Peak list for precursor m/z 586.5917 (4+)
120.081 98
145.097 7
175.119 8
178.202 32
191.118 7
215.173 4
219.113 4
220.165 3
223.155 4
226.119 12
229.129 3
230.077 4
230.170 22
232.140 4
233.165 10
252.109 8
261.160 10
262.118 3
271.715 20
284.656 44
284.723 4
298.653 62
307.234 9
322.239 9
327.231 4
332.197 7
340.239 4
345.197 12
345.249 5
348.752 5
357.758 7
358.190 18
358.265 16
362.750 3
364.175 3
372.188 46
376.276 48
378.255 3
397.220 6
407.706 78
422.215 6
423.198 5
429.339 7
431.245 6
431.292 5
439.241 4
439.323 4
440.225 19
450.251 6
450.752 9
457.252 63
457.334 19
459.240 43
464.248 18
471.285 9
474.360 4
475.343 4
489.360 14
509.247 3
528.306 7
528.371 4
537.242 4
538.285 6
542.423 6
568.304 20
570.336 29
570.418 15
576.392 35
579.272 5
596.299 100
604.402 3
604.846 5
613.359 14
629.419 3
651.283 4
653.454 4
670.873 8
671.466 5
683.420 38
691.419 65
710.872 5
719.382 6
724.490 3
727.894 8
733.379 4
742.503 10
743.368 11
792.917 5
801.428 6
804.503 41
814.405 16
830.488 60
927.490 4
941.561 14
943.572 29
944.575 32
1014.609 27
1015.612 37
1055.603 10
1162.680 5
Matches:
1. K(tmt)VITAFNDGLNHLDSLK(tmt) (confidence 95%)
PTMs: a TMT 6/10/11-plex tag on K1 and a TMT 6/10/11-plex tag on K17
Chemical formula: C100[13C]8H177N25[15N]2O30
Error: +0.6 ppm
Matched intensity: 32%
Cleavages seen: 14 of 16
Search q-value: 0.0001
Order not shown by the fragments: K1-V2, G9-L10
Matched peaks: y1 (376.276), y2 (489.360), y3 (576.392), y4 (691.419), y5 (804.503), y6 (941.561), y6++ (471.285), y7 (1055.603), y7++ (528.306), y9++ (613.359), y10++ (670.873), y11++ (727.894), y12++ (801.428), b2 (457.334), b3 (570.418), b4 (671.466), b5 (742.503), y1-H2O (358.265), y9-NH3++ (604.846), y11-NH3++ (719.382), y12-NH3++ (792.917), b2-H2O (439.323), b2-H2O++ (220.165), b4-H2O (653.454), b4-H2O++ (327.231), b5-H2O (724.490), b5-H2O++ (362.750), a2 (429.339), a3 (542.423), internal GLNH (422.215), imm(F) (120.081), tag ion (230.170)

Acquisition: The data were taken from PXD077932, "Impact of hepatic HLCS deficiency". The sample was prepared from Mus musculus. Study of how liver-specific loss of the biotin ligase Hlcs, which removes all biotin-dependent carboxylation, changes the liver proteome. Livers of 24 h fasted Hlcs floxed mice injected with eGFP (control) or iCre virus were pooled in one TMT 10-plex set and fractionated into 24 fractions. Sample details: run type: fraction series; material: liver; genotype: Hlcs floxed; time: 24 h fasted; tmt mix: eGFP-injected control and iCre-injected Hlcs liver knockout; fraction: 10. Digest: trypsin. MS instrument: Orbitrap Fusion Lumos | fragmentation: HCD.